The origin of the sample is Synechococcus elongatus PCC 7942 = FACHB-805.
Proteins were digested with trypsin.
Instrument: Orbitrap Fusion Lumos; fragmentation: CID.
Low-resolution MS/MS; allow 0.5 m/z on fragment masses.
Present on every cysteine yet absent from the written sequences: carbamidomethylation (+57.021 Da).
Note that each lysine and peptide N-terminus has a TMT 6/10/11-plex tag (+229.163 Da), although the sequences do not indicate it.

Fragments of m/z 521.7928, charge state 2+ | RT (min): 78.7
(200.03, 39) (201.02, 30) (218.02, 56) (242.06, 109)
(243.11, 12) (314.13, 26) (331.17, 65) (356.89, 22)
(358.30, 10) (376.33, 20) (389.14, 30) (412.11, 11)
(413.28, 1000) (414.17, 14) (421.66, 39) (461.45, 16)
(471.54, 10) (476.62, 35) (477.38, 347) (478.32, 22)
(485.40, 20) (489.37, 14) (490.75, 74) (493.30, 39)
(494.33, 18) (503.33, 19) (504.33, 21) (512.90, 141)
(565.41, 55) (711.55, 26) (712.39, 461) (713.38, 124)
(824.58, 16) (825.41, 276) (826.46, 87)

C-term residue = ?
Alanine (A).

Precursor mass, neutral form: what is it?
Result 1041.571 Da; calc: (m/z − 1.00728) × 2.

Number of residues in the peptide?
Peptide length = 7 residues.

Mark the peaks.
218.02 [y2 +QA], 712.39 [y6], 565.41 [b3 +TYA], 825.41 [b5 +FL], 200.03 [y2-H2O], 314.13 [y3-NH3], 512.90 [p-H2O++], 713.38 [y6 iso1], 826.46 [b5 iso1]

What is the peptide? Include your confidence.
* TYAFLQA - 0.95

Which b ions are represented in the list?
b3 and b5.